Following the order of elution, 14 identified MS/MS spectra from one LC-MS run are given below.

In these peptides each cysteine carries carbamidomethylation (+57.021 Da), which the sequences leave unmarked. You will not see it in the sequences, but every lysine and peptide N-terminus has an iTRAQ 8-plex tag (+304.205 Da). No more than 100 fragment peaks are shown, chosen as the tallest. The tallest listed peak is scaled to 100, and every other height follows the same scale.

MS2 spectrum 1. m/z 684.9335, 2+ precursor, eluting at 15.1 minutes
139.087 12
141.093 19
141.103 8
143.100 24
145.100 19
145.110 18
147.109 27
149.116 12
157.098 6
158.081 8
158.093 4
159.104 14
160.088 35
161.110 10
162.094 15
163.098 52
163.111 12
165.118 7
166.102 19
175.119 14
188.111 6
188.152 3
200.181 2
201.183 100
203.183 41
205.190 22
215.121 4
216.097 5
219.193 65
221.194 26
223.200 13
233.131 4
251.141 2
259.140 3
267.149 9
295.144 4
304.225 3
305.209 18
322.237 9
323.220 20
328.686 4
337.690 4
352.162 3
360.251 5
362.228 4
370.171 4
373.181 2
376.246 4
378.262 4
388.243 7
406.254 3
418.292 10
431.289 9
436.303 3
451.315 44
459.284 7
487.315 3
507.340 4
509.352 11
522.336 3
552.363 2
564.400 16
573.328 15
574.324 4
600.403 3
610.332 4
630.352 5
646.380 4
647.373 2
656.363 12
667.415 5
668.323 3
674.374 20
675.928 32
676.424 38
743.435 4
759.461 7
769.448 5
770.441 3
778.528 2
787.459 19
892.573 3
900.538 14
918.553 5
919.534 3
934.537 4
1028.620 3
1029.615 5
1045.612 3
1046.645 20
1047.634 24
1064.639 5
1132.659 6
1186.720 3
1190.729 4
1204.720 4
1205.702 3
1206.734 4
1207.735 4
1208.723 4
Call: TANTIIK [highly likely]
Fragment matches: 305.209 = intact tag, 378.262 = a1, 406.254 = b1, 451.315 = y1, 459.284 = b2-H2O, 564.400 = y2, 573.328 = b3-H2O, 674.374 = b4-H2O, 675.928 = precursor-H2O(2+), 676.424 = precursor-NH3(2+), 778.528 = y4, 787.459 = b5-H2O, 892.573 = y5, 900.538 = b6-H2O, 918.553 = b6

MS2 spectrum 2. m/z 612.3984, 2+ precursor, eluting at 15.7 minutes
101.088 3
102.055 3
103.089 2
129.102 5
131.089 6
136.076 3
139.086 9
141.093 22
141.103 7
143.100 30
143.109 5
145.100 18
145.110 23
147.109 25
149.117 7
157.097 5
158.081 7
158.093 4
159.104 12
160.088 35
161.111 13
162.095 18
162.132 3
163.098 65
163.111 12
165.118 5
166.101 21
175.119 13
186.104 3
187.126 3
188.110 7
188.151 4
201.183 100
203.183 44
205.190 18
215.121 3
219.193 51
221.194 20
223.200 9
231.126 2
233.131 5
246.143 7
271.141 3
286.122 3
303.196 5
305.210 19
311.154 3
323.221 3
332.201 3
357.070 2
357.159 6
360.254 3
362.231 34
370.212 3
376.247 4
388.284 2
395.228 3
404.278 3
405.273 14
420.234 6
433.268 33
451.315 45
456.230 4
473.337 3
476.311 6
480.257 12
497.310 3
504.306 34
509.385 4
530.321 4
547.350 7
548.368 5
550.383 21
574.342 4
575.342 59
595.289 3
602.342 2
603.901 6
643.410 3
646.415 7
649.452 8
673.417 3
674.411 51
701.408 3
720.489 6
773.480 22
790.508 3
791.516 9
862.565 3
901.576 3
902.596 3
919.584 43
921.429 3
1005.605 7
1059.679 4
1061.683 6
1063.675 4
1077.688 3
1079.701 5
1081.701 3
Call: GAAAVVK [almost certain]
Fragment matches: 305.210 = intact tag, 362.231 = b1, 405.273 = a2, 433.268 = b2, 451.315 = y1, 476.311 = a3, 504.306 = b3, 547.350 = a4, 550.383 = y2, 575.342 = b4, 646.415 = a5, 649.452 = y3, 674.411 = b5, 720.489 = y4, 773.480 = b6, 862.565 = y6

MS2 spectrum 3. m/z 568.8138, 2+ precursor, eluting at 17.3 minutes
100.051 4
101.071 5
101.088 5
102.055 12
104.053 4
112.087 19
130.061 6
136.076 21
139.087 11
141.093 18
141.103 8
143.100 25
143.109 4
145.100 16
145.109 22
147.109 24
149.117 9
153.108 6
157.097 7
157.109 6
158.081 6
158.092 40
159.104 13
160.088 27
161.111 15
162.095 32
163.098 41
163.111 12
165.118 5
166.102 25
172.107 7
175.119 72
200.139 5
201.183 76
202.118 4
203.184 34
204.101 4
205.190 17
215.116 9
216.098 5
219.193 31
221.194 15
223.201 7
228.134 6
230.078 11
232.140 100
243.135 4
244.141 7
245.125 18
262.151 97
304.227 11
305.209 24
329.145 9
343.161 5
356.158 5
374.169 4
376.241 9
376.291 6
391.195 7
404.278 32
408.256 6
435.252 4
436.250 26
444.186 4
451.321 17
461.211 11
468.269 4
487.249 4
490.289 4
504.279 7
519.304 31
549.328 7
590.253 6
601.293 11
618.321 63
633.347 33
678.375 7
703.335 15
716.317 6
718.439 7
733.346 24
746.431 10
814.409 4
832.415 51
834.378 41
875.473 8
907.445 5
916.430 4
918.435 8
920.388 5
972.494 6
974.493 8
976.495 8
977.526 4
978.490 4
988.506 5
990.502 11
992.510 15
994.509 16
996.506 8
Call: VDNLESR [almost certain]
Fragment matches: 102.055 = imm(E), 112.087 = imm(R-NH3), 157.109 = y1-H2O, 158.092 = y1-NH3, 175.119 = y1, 244.141 = y2-H2O, 245.125 = y2-NH3, 262.151 = y2, 305.209 = intact tag, 343.161 = int(DNL), 374.169 = y3-NH3, 376.291 = a1, 391.195 = y3, 404.278 = b1, 487.249 = y4-NH3, 504.279 = y4, 519.304 = b2, 601.293 = y5-NH3, 618.321 = y5, 633.347 = b3, 716.317 = y6-NH3, 718.439 = a4, 733.346 = y6, 746.431 = b4, 875.473 = b5

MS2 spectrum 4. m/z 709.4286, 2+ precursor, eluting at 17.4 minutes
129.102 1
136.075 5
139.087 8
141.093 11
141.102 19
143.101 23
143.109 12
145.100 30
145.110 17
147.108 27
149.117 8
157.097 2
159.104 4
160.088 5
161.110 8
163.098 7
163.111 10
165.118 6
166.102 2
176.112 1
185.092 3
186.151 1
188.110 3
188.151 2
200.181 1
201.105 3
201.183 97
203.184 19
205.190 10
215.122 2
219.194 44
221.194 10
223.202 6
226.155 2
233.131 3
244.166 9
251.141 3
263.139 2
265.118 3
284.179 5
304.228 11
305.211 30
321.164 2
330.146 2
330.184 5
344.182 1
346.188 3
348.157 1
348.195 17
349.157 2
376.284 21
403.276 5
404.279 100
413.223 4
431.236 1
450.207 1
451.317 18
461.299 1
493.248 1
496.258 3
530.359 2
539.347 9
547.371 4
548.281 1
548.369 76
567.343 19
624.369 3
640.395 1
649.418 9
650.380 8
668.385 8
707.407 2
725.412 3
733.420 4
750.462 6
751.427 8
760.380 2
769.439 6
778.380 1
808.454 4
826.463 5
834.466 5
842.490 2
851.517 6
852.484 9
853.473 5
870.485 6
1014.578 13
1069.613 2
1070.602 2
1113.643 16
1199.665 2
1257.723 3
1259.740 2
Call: VYTTTPK [almost certain]
Fragment matches: 136.075 = imm(Y), 305.211 = intact tag, 376.284 = a1, 404.279 = b1, 451.317 = y1, 530.359 = y2-H2O, 539.347 = a2, 548.369 = y2, 567.343 = b2, 640.395 = a3, 649.418 = y3, 650.380 = b3-H2O, 668.385 = b3, 750.462 = y4, 751.427 = b4-H2O, 769.439 = b4, 842.490 = a5, 851.517 = y5, 852.484 = b5-H2O, 870.485 = b5, 1014.578 = y6

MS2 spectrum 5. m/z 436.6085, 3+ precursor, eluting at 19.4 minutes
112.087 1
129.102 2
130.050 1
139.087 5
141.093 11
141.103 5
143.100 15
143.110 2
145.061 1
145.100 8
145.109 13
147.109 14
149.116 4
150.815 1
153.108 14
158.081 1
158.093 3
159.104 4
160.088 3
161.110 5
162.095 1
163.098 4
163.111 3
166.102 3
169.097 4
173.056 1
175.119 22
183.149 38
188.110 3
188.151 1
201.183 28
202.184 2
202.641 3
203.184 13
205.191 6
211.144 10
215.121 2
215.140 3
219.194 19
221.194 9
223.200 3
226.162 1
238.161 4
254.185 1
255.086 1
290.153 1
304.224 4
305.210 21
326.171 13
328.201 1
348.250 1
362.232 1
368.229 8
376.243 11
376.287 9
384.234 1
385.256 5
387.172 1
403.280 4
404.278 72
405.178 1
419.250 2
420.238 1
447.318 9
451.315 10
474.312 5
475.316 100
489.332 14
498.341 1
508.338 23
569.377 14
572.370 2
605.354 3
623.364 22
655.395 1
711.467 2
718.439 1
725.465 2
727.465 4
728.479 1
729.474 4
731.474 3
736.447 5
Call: VAPIDGK [almost certain]
Fragment matches: 226.162 = y1(2+), 305.210 = intact tag, 326.171 = int(PID), 376.287 = a1, 404.278 = b1, 447.318 = a2, 451.315 = y1, 475.316 = b2, 508.338 = y2, 572.370 = b3, 605.354 = y3-H2O, 623.364 = y3, 718.439 = y4-H2O, 736.447 = y4

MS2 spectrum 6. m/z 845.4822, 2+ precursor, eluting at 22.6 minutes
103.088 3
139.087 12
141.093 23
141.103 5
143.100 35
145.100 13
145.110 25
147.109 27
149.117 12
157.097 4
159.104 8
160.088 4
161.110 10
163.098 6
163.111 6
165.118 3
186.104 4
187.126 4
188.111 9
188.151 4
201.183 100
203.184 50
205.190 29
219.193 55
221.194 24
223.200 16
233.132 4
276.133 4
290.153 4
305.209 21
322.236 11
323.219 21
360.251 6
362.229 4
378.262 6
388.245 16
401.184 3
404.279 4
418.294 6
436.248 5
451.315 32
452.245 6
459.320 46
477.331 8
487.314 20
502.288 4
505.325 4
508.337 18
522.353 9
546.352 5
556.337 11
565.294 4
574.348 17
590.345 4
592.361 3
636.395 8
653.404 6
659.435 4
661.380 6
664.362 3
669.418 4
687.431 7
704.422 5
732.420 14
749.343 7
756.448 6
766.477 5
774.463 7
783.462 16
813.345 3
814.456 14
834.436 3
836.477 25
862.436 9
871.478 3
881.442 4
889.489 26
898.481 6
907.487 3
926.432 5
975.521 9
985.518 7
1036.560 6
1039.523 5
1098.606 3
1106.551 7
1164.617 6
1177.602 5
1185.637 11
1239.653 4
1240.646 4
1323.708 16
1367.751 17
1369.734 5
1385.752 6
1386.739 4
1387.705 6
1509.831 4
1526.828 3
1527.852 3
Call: TVSLSDFQGK [almost certain]
Fragment matches: 305.209 = intact tag, 378.262 = a1, 451.315 = y1, 477.331 = a2, 487.314 = b2-H2O, 505.325 = b2, 508.337 = y2, 574.348 = b3-H2O, 592.361 = b3, 636.395 = y3, 687.431 = b4-H2O, 774.463 = b5-H2O, 783.462 = y4, 836.477 = precursor-H2O(2+), 889.489 = b6-H2O, 898.481 = y5, 907.487 = b6, 985.518 = y6, 1036.560 = b7-H2O, 1098.606 = y7, 1164.617 = b8-H2O, 1185.637 = y8, 1239.653 = b9, 1240.646 = b9+i

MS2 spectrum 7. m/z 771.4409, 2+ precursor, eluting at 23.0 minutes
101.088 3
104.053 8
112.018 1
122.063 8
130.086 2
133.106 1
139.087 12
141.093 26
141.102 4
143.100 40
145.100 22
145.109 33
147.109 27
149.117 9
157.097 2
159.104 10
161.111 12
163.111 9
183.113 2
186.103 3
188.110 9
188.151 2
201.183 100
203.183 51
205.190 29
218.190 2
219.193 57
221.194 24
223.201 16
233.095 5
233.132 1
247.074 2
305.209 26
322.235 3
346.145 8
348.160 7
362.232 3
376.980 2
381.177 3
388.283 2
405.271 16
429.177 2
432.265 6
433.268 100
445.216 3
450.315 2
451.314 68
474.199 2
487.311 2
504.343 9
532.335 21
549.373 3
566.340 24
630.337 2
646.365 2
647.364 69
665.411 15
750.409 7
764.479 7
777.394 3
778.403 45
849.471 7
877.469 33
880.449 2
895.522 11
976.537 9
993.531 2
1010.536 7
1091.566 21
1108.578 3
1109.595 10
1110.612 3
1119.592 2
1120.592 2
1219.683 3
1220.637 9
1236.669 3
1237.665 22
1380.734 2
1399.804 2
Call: QVDMVVDK [almost certain]
Fragment matches: 104.053 = imm(M), 247.074 = int(DM), 305.209 = intact tag, 405.271 = a1, 433.268 = b1, 451.314 = y1, 504.343 = a2, 532.335 = b2, 566.340 = y2, 630.337 = b3-NH3, 647.364 = b3, 665.411 = y3, 750.409 = a4, 764.479 = y4, 778.403 = b4, 849.471 = a5, 877.469 = b5, 895.522 = y5, 976.537 = b6, 993.531 = y6-NH3, 1010.536 = y6, 1091.566 = b7, 1109.595 = y7

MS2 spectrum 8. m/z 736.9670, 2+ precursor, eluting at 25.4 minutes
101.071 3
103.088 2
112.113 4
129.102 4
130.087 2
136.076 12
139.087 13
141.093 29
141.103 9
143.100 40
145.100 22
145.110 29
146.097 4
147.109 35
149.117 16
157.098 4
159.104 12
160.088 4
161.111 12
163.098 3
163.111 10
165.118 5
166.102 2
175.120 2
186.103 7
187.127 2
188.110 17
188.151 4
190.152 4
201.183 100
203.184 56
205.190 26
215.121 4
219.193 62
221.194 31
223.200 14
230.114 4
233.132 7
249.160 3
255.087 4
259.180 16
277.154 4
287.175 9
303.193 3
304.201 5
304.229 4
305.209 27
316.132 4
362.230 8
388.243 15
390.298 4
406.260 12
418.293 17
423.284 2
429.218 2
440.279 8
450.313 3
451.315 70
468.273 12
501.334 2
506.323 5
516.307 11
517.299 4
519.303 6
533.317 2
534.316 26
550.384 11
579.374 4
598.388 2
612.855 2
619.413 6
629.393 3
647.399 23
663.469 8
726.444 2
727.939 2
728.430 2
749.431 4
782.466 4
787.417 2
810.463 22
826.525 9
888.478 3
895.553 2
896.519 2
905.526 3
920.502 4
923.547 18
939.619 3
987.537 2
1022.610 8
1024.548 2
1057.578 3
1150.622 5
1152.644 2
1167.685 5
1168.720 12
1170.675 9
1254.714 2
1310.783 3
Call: TQIYLVK [almost certain]
Fragment matches: 101.071 = imm(Q), 136.076 = imm(Y), 305.209 = intact tag, 406.260 = b1, 451.315 = y1, 506.323 = a2, 516.307 = b2-H2O, 534.316 = b2, 550.384 = y2, 619.413 = a3, 629.393 = b3-H2O, 647.399 = b3, 663.469 = y3, 782.466 = a4, 810.463 = b4, 826.525 = y4, 895.553 = a5, 905.526 = b5-H2O, 923.547 = b5, 939.619 = y5, 1022.610 = b6

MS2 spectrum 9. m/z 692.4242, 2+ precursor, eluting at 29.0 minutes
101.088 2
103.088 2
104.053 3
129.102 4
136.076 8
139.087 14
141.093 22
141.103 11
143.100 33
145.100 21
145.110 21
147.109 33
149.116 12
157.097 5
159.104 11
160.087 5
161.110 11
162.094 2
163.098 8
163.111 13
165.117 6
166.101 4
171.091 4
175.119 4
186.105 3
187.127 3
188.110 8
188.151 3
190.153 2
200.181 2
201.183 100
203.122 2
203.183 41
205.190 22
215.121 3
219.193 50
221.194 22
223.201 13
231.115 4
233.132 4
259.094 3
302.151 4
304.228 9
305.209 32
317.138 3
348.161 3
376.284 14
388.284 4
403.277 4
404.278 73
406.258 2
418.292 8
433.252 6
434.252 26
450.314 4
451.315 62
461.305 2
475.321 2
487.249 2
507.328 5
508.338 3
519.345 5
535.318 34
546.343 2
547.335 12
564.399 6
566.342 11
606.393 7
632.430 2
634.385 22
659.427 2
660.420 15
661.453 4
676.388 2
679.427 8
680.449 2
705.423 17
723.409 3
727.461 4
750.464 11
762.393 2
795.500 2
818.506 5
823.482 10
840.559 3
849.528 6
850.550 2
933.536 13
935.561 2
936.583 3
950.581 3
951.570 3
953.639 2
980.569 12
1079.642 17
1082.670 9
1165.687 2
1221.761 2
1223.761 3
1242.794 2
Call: VMVALDK [almost certain]
Fragment matches: 104.053 = imm(M), 302.151 = int(MVA), 305.209 = intact tag, 376.284 = a1, 404.278 = b1, 451.315 = y1, 507.328 = a2, 535.318 = b2, 566.342 = y2, 606.393 = a3, 634.385 = b3, 679.427 = y3, 705.423 = b4, 750.464 = y4, 818.506 = b5, 849.528 = y5, 933.536 = b6, 980.569 = y6

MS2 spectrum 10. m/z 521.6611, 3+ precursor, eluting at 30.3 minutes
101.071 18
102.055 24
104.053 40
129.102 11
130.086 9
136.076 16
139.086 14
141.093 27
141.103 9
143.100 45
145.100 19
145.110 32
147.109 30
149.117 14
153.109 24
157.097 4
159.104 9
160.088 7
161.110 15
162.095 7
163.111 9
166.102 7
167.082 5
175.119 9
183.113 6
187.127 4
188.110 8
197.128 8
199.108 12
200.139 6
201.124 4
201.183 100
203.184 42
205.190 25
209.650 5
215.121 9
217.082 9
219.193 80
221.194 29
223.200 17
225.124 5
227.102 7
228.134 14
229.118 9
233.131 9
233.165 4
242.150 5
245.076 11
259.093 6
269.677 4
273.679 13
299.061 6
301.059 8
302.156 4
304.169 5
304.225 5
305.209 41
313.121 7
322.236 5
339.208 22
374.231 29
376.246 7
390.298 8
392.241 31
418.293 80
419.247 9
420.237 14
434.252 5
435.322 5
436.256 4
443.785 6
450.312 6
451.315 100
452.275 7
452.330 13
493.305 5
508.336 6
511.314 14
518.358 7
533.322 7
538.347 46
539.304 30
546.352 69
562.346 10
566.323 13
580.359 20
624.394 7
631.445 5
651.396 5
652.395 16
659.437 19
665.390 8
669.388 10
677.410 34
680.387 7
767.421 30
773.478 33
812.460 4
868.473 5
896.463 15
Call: LQINLPEK [almost certain]
Fragment matches: 101.071 = imm(Q), 102.055 = imm(E), 305.209 = intact tag, 339.208 = y3(2+), 390.298 = a1, 418.293 = b1, 451.315 = y1, 518.358 = a2, 546.352 = b2, 562.346 = y2-H2O, 580.359 = y2, 631.445 = a3, 659.437 = b3, 677.410 = y3, 773.478 = b4

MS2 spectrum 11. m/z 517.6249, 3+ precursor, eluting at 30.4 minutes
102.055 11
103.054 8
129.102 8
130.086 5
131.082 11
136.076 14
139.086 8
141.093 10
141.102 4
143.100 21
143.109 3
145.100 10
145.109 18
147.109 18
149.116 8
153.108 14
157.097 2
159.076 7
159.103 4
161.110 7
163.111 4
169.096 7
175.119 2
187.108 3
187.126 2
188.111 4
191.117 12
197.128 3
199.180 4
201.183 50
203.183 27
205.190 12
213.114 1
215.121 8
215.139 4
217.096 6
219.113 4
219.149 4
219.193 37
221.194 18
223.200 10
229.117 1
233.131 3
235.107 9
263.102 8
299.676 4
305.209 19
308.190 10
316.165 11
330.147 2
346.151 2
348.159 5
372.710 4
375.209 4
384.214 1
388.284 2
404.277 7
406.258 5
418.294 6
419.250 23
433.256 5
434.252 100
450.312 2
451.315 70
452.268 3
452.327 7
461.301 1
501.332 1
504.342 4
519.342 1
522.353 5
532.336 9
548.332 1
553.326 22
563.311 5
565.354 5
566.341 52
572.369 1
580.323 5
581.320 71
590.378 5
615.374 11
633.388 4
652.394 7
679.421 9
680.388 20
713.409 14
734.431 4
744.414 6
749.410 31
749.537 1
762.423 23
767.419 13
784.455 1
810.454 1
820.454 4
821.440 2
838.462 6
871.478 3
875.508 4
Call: EFVSAFDK [almost certain]
Fragment matches: 102.055 = imm(E), 305.209 = intact tag, 384.214 = y4-NH3(2+), 406.258 = a1, 434.252 = b1, 451.315 = y1, 548.332 = y2-H2O, 553.326 = a2, 563.311 = b2-H2O, 566.341 = y2, 581.320 = b2, 652.394 = a3, 680.388 = b3, 713.409 = y3, 749.410 = b4-H2O, 767.419 = b4, 838.462 = b5, 871.478 = y5

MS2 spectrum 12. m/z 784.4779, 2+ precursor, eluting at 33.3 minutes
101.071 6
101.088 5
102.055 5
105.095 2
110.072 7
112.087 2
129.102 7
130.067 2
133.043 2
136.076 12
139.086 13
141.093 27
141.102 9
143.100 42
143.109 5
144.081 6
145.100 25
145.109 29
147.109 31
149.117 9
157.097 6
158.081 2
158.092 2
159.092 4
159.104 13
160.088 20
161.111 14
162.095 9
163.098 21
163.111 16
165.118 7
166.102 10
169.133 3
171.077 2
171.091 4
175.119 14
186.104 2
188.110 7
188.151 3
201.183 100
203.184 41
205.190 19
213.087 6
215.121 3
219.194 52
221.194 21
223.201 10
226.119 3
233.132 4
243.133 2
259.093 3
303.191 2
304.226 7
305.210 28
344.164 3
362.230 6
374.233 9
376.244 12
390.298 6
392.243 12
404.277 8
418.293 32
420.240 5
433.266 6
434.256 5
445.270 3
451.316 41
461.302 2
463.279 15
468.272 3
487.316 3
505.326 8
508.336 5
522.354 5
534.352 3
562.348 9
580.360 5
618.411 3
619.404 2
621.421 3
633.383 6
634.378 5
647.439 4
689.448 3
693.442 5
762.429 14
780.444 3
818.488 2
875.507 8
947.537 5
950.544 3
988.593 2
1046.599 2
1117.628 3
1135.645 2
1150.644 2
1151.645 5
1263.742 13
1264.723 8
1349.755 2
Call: SAVAEILEK [highly likely]
Fragment matches: 102.055 = imm(E), 305.210 = intact tag, 392.243 = b1, 445.270 = b2-H2O, 451.316 = y1, 463.279 = b2, 534.352 = a3, 562.348 = b3, 580.360 = y2, 633.383 = b4, 693.442 = y3, 762.429 = b5, 875.507 = b6, 988.593 = b7, 1117.628 = b8

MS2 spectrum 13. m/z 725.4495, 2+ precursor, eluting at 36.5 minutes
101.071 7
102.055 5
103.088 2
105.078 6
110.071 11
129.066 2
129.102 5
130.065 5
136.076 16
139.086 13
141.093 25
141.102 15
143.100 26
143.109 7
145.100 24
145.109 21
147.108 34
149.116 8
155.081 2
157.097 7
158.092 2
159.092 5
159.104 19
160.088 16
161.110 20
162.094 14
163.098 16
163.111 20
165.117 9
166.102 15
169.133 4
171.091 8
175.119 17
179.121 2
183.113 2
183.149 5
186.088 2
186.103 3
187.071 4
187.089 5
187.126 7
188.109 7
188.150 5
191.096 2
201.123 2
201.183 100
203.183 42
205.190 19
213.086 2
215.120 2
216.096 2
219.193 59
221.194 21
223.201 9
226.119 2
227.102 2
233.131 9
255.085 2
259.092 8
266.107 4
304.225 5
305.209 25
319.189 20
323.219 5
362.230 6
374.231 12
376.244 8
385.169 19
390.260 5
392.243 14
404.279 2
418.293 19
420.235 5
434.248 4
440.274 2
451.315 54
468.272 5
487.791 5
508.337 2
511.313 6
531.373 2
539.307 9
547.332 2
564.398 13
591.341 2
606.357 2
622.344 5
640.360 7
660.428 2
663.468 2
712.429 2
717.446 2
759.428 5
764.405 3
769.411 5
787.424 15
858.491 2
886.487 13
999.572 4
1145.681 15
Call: SFTFVLK [highly likely]
Fragment matches: 305.209 = intact tag, 392.243 = b1, 451.315 = y1, 511.313 = a2, 539.307 = b2, 564.398 = y2, 622.344 = b3-H2O, 640.360 = b3, 663.468 = y3, 759.428 = a4, 769.411 = b4-H2O, 787.424 = b4, 858.491 = a5, 886.487 = b5, 999.572 = b6

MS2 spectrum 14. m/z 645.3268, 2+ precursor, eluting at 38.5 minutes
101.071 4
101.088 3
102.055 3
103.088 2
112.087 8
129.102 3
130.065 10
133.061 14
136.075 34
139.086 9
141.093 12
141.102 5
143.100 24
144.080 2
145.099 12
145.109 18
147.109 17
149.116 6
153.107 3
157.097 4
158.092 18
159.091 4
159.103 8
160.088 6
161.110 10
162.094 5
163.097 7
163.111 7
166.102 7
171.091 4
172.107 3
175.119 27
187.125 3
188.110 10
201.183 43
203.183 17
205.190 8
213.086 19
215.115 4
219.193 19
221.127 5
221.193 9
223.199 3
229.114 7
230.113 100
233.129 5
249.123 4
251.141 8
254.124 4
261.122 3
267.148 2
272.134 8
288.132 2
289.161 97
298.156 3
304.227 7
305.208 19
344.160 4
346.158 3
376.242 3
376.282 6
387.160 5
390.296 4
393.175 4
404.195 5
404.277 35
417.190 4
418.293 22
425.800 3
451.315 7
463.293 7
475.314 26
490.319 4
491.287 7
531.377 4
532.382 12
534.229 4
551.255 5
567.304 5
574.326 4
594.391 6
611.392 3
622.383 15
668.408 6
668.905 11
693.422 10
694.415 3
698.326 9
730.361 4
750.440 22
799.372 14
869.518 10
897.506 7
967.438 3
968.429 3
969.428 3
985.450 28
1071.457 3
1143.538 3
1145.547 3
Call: WTFFDGGR [almost certain]
Fragment matches: 112.087 = imm(R-NH3), 158.092 = y1-NH3, 159.091 = imm(W), 175.119 = y1, 215.115 = y2-NH3, 272.134 = y3-NH3, 289.161 = y3, 387.160 = y4-NH3, 463.293 = a1, 491.287 = b1, 534.229 = y5-NH3, 551.255 = y5, 574.326 = b2-H2O, 698.326 = y6, 799.372 = y7

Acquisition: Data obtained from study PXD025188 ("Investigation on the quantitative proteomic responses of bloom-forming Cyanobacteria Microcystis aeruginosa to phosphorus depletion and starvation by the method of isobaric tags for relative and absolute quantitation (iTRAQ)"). The sample material stems from Microcystis aeruginosa. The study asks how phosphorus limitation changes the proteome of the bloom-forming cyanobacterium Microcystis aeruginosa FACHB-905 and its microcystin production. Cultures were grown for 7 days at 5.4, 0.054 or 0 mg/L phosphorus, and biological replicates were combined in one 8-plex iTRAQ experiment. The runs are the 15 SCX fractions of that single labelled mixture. Sample details: strain: FACHB-905; material: cells; medium: BG-11 with varied phosphorus; time: 7 days; mixed conditions: phosphorus 5.4 mg/L (2 replicates), 0.054 mg/L (3 replicates), 0 mg/L (3 replicates); fraction: SCX fraction 7. Cleaved with trypsin. Instrument used: Q Exactive HF. Fragmentation used: HCD.